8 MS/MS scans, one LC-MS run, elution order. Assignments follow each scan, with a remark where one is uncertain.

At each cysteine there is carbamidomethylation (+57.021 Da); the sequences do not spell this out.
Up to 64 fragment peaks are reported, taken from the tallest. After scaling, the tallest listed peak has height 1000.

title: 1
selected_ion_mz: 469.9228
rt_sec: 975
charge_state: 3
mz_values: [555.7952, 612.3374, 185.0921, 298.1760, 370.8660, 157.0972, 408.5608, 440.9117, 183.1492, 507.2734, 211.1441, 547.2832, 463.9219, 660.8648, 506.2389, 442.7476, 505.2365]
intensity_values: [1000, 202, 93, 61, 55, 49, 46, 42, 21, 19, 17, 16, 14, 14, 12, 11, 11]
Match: SPLPERPPCKAR (90%)
Mods: only the fixed ones; Molecular formula: C60H102N20O17S; Mass error: +0.9 ppm
Peak assignments: a2 at 157.0972, internal PL-CO at 183.1492, b2 at 185.0921, internal PL at 211.1441, b3 at 298.1760, y9³⁺ at 370.8660, y10³⁺ at 408.5608, y11³⁺ at 440.9117, y7²⁺ at 442.7476, precursor-H2O³⁺ at 463.9219, y8²⁺ at 507.2734, y9-NH3²⁺ at 547.2832, y9²⁺ at 555.7952, y10²⁺ at 612.3374, y11²⁺ at 660.8648

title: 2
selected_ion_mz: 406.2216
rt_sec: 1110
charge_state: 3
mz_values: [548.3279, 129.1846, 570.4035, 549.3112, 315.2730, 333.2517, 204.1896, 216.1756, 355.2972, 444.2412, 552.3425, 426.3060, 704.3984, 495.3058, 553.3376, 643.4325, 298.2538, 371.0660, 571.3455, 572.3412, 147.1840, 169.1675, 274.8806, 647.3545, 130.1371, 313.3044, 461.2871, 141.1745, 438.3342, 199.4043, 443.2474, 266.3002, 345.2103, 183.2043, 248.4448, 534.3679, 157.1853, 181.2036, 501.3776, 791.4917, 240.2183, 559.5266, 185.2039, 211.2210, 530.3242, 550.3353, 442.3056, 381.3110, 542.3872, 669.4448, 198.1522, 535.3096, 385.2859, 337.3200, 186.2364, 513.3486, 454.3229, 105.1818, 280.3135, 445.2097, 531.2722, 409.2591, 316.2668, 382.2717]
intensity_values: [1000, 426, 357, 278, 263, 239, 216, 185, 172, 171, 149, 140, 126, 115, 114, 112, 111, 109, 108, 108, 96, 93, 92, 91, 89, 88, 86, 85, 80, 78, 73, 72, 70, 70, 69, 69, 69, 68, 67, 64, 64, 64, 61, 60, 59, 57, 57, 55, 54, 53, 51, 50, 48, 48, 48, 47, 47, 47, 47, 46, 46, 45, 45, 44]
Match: KSPLSGVSQEGK (60%)
Peak assignments: no assignments

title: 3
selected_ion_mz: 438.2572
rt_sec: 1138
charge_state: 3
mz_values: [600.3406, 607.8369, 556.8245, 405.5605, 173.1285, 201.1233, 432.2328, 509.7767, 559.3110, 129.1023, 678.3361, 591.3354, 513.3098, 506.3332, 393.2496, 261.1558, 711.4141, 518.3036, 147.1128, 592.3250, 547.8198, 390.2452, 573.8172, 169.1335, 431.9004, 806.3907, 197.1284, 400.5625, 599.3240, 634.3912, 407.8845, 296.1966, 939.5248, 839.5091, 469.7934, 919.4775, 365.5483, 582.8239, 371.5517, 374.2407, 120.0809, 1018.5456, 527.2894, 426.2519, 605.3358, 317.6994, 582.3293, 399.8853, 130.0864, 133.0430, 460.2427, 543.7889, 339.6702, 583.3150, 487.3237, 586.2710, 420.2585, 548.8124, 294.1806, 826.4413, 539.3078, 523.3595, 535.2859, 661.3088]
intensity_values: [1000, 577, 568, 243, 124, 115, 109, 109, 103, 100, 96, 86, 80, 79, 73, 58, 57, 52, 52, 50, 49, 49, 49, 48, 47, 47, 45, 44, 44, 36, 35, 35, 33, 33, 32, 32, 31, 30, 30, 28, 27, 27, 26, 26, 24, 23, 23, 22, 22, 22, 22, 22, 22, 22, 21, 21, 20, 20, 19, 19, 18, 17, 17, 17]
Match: ISSSVKSHLLNK (99%)
Mods: none; Molecular formula: C57H101N17O18; Mass error: -1.0 ppm
Peak assignments: y1-H2O at 129.1023, y1-NH3 at 130.0864, y1 at 147.1128, a2 at 173.1285, b2 at 201.1233, y2 at 261.1558, y10³⁺ at 371.5517, y3 at 374.2407, y11³⁺ at 400.5625, y7²⁺ at 420.2585, y8²⁺ at 469.7934, y4 at 487.3237, y9²⁺ at 513.3098, y10-H2O²⁺ at 547.8198, y10²⁺ at 556.8245, y11-H2O²⁺ at 591.3354, y11²⁺ at 600.3406, y6 at 711.4141, b8 at 826.4413, y7 at 839.5091, b9 at 939.5248

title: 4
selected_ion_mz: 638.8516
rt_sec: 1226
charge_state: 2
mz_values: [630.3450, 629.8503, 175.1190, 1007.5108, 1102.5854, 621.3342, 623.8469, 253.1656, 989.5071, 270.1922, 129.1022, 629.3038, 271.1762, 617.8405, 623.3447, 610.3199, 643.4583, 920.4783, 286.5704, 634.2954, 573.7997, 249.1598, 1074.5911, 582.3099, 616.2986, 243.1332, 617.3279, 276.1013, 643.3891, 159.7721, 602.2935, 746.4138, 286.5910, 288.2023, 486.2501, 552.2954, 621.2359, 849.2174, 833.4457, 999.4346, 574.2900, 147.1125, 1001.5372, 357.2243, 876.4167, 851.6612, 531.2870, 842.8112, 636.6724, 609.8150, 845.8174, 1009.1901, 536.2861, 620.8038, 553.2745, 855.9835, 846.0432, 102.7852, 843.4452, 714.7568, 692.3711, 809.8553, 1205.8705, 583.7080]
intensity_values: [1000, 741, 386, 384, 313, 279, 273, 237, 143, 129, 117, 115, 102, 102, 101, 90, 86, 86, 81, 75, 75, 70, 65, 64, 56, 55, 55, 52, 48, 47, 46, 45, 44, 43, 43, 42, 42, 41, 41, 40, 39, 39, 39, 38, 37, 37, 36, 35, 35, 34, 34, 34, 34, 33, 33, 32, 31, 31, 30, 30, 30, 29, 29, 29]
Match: LRSSSSGNSLLR (99%)
Mods: none; Molecular formula: C51H93N19O19; Mass error: -0.7 ppm
Peak assignments: y1 at 175.1190, b2-NH3 at 253.1656, b2 at 270.1922, y2-NH3 at 271.1762, y2 at 288.2023, b3 at 357.2243, b10-H2O²⁺ at 486.2501, b5 at 531.2870, y11-NH3²⁺ at 573.7997, y11²⁺ at 582.3099, precursor-H2O²⁺ at 629.8503, y7 at 746.4138, y8 at 833.4457, b9 at 876.4167, y9 at 920.4783, b10 at 989.5071, y10 at 1007.5108, a11 at 1074.5911, b11 at 1102.5854

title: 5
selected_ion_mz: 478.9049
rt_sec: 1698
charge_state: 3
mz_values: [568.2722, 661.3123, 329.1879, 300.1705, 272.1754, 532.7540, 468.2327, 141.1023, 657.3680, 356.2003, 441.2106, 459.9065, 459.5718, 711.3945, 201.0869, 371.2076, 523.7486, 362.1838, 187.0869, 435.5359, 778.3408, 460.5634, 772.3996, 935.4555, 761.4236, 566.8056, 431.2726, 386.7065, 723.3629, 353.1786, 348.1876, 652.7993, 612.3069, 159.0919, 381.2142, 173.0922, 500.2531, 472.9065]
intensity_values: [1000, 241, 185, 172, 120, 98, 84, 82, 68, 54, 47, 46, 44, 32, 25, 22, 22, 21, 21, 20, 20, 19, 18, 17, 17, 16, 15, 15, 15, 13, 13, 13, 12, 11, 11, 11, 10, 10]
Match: IWAEYDPEAKGR (99%)
Mods: none; Molecular formula: C65H95N17O20; Mass error: -0.7 ppm
Peak assignments: Imm-W at 159.0919, internal AE-CO at 173.0922, internal AE at 201.0869, a2 at 272.1754, b2 at 300.1705, y6²⁺ at 329.1879, b3 at 371.2076, y4 at 431.2726, y11³⁺ at 441.2106, y8²⁺ at 468.2327, precursor-H2O³⁺ at 472.9065, b4 at 500.2531, y9-H2O²⁺ at 523.7486, y9²⁺ at 532.7540, y10²⁺ at 568.2722, y11-NH3²⁺ at 652.7993, y6 at 657.3680, y11²⁺ at 661.3123, y7 at 772.3996, b6 at 778.3408, y8 at 935.4555

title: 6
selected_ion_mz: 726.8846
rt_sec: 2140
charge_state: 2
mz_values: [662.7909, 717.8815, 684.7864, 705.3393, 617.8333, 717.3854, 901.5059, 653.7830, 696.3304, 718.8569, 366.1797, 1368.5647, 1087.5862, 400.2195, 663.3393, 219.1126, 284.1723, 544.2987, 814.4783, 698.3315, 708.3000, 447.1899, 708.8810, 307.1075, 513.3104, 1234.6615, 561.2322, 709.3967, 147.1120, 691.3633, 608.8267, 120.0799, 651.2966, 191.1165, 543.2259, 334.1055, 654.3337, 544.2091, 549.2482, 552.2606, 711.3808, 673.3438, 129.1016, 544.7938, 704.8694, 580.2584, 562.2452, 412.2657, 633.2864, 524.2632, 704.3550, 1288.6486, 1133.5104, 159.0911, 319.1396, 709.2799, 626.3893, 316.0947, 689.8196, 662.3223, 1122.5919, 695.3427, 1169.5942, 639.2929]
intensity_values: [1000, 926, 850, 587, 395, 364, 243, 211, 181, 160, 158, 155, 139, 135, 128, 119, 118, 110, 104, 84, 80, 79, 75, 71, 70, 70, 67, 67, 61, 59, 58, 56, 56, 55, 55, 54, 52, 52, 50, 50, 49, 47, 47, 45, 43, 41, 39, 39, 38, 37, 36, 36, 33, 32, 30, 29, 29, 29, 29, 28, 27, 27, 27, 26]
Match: AFFWSSTLTKHK (99%)
Mods: none; Molecular formula: C70H101N17O17; Mass error: -1.0 ppm
Peak assignments: Imm-F at 120.0799, y1-H2O at 129.1016, y1 at 147.1120, Imm-W at 159.0911, a2 at 191.1165, b2 at 219.1126, y2 at 284.1723, b3 at 366.1797, y3 at 412.2657, y4 at 513.3104, a4 at 524.2632, y9²⁺ at 544.2987, b4 at 552.2606, y10-H2O²⁺ at 608.8267, y10²⁺ at 617.8333, y5 at 626.3893, b5 at 639.2929, y11²⁺ at 691.3633, b6-H2O at 708.3000, precursor-H2O²⁺ at 717.8815, y7 at 814.4783, y8 at 901.5059, y9 at 1087.5862, b10 at 1169.5942, y10 at 1234.6615, b11-H2O at 1288.6486

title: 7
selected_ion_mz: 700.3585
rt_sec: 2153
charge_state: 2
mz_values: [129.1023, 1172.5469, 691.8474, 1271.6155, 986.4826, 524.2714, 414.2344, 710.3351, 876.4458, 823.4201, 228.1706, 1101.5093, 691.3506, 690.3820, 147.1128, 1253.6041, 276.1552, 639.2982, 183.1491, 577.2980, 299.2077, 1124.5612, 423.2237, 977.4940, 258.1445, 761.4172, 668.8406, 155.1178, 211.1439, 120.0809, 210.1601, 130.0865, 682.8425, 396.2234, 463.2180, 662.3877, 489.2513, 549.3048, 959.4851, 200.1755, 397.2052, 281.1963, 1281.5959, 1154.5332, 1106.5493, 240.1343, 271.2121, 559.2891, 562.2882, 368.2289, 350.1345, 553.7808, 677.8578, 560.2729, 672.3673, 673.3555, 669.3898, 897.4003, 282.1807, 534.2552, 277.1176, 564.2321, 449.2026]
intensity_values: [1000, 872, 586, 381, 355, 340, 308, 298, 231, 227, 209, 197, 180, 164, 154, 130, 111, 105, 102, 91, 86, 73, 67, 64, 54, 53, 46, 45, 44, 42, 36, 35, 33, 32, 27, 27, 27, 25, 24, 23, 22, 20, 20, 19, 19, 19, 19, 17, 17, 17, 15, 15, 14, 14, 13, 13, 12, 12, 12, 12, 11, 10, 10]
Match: KVADYIADTFEK (99%)
Mods: none; Molecular formula: C64H98N14O21; Mass error: -0.5 ppm
Peak assignments: Imm-F at 120.0809, y1-H2O at 129.1023, y1-NH3 at 130.0865, y1 at 147.1128, a2 at 200.1755, b2-H2O at 210.1601, b2-NH3 at 211.1439, b2 at 228.1706, y2-H2O at 258.1445, a3 at 271.2121, y2 at 276.1552, internal FE at 277.1176, b3-H2O at 281.1963, b3-NH3 at 282.1807, b3 at 299.2077, internal ADY at 350.1345, b4-H2O at 396.2234, b4-NH3 at 397.2052, b4 at 414.2344, y3 at 423.2237, internal VADY at 449.2026, internal ADYI at 463.2180, b9²⁺ at 489.2513, y4 at 524.2714, a5 at 549.3048, b10-H2O²⁺ at 553.7808, b5-H2O at 559.2891, b5-NH3 at 560.2729, b5 at 577.2980, y5 at 639.2982, a6 at 662.3877, b6-H2O at 672.3673, b6-NH3 at 673.3555, b6 at 690.3820, precursor-H2O²⁺ at 691.3506, precursor-NH3²⁺ at 691.8474, y6 at 710.3351, b7 at 761.4172, y7 at 823.4201, b8 at 876.4458, b9-H2O at 959.4851, b9 at 977.4940, y8 at 986.4826, y9 at 1101.5093, b10-H2O at 1106.5493, b10 at 1124.5612, y10-H2O at 1154.5332, y10 at 1172.5469, b11 at 1253.6041, y11 at 1271.6155

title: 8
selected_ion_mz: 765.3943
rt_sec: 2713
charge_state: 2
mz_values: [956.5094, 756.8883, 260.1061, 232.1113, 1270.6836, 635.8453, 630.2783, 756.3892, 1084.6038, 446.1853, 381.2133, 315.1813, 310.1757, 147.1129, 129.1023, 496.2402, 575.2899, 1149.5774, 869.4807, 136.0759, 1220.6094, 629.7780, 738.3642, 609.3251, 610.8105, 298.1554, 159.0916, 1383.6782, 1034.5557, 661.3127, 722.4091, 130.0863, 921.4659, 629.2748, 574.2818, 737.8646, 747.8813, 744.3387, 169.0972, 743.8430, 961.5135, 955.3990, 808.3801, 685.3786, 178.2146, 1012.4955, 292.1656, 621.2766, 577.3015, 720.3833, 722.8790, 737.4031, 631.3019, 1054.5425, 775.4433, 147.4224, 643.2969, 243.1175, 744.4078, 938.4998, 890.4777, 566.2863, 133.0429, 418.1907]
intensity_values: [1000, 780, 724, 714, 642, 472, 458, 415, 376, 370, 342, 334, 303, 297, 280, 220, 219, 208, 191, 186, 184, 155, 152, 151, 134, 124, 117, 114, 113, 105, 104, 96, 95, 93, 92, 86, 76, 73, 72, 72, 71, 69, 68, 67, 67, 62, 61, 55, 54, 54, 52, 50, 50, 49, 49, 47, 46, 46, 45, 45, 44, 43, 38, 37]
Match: CVWKSFLLDAYK (99%)
Mods: only the fixed ones; Molecular formula: C73H108N16O18S; Mass error: -0.5 ppm
Peak assignments: y1-H2O at 129.1023, y1-NH3 at 130.0863, a1 at 133.0429, Imm-Y at 136.0759, y1 at 147.1129, Imm-W at 159.0916, a2 at 232.1113, b2 at 260.1061, y2-H2O at 292.1656, y2 at 310.1757, internal WK at 315.1813, y3 at 381.2133, a3 at 418.1907, b3 at 446.1853, y4 at 496.2402, b9-H2O²⁺ at 566.2863, b4 at 574.2818, b9²⁺ at 575.2899, y5 at 609.3251, b10²⁺ at 610.8105, y10²⁺ at 635.8453, b5-H2O at 643.2969, b5 at 661.3127, y11²⁺ at 685.3786, y6 at 722.4091, precursor-H2O²⁺ at 756.3892, precursor-NH3²⁺ at 756.8883, b6 at 808.3801, y7 at 869.4807, b7 at 921.4659, y8-H2O at 938.4998, y8 at 956.5094, b8 at 1034.5557, y9 at 1084.6038, b9 at 1149.5774, b10 at 1220.6094, y10 at 1270.6836, b11 at 1383.6782

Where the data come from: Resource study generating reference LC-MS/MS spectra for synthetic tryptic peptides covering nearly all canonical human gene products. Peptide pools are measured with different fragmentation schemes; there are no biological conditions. Recorded for this sample: run type: standard. Dissociation method: HCD. These are synthetic peptides, not a digest.